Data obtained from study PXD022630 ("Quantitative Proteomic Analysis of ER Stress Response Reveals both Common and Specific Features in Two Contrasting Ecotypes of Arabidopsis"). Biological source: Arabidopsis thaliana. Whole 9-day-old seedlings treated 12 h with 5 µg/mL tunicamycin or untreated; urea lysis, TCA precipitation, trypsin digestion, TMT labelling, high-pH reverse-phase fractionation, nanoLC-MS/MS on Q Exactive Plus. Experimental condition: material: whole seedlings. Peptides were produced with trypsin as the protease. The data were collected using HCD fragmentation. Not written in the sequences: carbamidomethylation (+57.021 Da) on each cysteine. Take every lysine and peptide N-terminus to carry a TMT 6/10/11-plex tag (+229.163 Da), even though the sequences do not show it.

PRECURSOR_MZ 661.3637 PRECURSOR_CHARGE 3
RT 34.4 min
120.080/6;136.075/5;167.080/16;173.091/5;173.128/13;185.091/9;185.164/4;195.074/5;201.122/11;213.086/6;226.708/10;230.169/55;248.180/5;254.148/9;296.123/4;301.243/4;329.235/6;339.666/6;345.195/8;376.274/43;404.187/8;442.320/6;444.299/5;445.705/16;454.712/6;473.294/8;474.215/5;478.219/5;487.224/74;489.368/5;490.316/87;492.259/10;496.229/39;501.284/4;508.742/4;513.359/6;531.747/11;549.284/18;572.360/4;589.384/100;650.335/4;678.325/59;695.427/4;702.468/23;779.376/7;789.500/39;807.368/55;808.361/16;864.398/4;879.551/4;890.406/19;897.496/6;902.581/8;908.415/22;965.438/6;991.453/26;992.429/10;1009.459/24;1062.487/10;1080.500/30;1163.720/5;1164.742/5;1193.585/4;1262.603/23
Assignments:
m/z 376.274: y1 +K
m/z 490.316: y2 +N
m/z 589.384: y3 +V
m/z 702.468: y4 +I
m/z 789.500: y5 +S
m/z 902.581: y6 +L
m/z 345.195: b1 +D
m/z 492.259: b2 +F
m/z 549.284: b3 +G
m/z 678.325: b4 +E
m/z 807.368: b5 +E
m/z 908.415: b6 +T
m/z 1009.459: b7 +T
m/z 1080.500: b8 +A
m/z 1193.585: b9 +L
m/z 473.294: y2-NH3
m/z 572.360: y3-NH3
m/z 890.406: b6-H2O
m/z 991.453: b7-H2O
m/z 1062.487: b8-H2O
m/z 1262.603: b10-H2O
m/z 650.335: a4
m/z 779.376: a5
m/z 173.091: internal TA
m/z 173.128: internal LS-CO
m/z 201.122: internal LS
m/z 120.080: Imm-F
m/z 230.169: tag ion
m/z 808.361: b5 13C
Best hit: DFGEETTALSIVNK
Certainty: firm, 99%
Formula: C82[13C]8H146N18[15N]2O29 | Error: -4.1 ppm | Bonds covered: 13 of 13 | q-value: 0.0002 | Observed mass: 1981.069 Da | Residues whose order the peaks leave open: none